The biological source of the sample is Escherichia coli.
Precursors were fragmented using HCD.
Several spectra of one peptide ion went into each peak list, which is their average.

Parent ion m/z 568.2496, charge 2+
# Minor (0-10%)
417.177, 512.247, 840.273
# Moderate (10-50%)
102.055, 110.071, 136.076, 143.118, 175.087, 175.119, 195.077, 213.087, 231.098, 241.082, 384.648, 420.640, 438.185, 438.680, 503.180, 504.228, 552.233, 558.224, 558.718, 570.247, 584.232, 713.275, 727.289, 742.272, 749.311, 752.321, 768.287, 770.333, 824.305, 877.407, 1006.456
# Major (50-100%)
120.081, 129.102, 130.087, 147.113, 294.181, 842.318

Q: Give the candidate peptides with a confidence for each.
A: EEGFIEDFK with a sodium ion in place of a proton (+21.982 Da) (unlocalised)
Probability: 99%

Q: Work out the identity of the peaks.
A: 102.055 -> a1; 120.081 -> Imm-F; 129.102 -> y1-18; 130.087 -> y1-17; 147.113 -> y1; 231.098 -> a2; 241.082 -> b2-18; 294.181 -> y2; 727.289 -> b6; 824.305 -> b7-18; 842.318 -> b7; 877.407 -> y7; 1006.456 -> y8

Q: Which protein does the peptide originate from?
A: Small ribosomal subunit protein uS8 (rpsH, P0A7W7), residues 42 to 50.

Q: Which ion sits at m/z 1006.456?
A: m/z 1006.456 = y8; the last 8 residues (EGFIEDFK), charge 1+.

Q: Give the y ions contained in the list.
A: y1, y2, y7 and y8.

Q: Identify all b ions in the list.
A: b6 and b7.